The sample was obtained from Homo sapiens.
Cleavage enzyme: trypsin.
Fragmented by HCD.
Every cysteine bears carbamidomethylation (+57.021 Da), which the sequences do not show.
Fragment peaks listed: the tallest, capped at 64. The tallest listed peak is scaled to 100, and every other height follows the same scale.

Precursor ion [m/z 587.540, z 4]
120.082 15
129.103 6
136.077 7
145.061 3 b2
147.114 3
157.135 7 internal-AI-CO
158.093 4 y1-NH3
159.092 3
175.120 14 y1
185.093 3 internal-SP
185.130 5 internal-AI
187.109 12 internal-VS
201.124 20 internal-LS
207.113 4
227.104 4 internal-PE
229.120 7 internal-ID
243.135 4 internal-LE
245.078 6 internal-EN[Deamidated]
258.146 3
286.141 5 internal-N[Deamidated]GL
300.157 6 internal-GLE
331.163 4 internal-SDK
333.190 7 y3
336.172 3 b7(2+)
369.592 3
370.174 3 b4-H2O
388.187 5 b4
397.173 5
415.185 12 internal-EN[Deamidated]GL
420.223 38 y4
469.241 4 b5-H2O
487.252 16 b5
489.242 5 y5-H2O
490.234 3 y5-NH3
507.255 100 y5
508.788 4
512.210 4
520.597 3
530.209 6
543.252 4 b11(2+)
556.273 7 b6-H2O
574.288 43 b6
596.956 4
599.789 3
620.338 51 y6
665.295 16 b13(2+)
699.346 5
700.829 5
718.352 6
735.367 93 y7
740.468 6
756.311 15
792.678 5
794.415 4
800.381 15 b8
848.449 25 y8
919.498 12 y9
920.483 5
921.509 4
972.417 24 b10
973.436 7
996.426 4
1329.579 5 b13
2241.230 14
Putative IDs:
#1 GSDKVSPEN[Deamidated]GLEDVAIDLSSSAR (99%)
Calculated mass: 2346.1187 Da; Organism: Homo sapiens; Measured neutral mass: 2346.131 Da; Order taken from the database: G1-S2, D3-K4, N9-G10, E12-D13, S21-A22